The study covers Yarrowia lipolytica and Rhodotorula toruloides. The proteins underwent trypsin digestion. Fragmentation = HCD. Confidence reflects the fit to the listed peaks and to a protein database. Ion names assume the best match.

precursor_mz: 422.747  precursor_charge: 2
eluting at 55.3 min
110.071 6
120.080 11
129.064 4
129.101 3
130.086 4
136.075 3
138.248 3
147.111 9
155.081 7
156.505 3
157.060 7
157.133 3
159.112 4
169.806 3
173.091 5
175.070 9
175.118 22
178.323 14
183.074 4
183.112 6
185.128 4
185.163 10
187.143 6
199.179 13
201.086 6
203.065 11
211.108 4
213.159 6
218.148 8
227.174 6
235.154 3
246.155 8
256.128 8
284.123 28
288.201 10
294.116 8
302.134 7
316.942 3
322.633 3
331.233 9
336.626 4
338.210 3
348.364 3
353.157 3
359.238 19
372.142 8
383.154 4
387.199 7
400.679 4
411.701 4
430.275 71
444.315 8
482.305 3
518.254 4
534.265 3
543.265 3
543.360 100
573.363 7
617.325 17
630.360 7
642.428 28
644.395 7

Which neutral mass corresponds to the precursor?
The m/z less the proton mass (1.00728), all multiplied by 2, is 843.479 Da.

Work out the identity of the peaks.
175.118 y1 +R; 246.155 y2 +A; 359.238 y3 +L; 430.275 y4 +A; 543.360 y5 +L; 642.428 y6 +V; 203.065 b2 +DS; 302.134 b3 +V; 284.123 b3-H2O; 175.070 a2; 157.133 internal LA-CO; 185.128 internal LA; 185.163 internal VL-CO; 213.159 internal VL

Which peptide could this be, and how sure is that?
DSVLALAR
Match confidence: high, 99%

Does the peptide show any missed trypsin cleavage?
No missed sites.

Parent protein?
branched-chain-amino-acid transaminase (Rt10032_c05g2503, A0A511KEX7, Rhodotorula toruloides), residues 276 to 283.

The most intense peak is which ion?
The peak at m/z 543.360 is assigned to y5, which represents the last 5 residues (LALAR), charge 1+.

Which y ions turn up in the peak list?
y1, y2, y3, y4, y5 and y6.